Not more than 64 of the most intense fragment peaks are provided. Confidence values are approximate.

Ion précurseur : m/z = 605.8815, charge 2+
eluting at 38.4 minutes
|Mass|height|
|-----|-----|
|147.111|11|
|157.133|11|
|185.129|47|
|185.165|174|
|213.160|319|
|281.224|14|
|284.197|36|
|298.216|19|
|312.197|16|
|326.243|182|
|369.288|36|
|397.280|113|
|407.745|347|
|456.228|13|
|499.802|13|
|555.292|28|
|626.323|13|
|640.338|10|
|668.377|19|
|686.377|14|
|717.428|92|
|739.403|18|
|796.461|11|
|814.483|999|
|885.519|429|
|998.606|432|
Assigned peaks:
147.111: y1 +K
717.428: y6
814.483: y7 +P
407.745: y7²⁺
885.519: y8 +A
998.606: y9 +I
499.802: y9²⁺
213.160: b2 +LV
326.243: b3 +I
397.280: b4 +A
185.165: a2
369.288: a4
157.133: internal IA-CO
185.129: internal IA
284.197: internal VIA
555.292: internal PPNFV
668.377: internal PPNFVI
Best match: LVIAPPNFVIK (high, 99%)
PTMs: none
Monoisotopic mass: 1209.7485 Da
Error: -0.1 ppm
Measured neutral mass: 1209.748 Da

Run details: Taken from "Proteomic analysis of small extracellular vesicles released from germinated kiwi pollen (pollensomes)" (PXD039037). The sample was taken from Actinidia chinensis. Conditions of this sample: material: extracellular vesicles from pollen; treatment: germinated pollen; medium: germination medium (10% sucrose, boric acid, calcium nitrate). Cleavage enzyme: trypsin. Instrument for these spectra: TripleTOF 6600.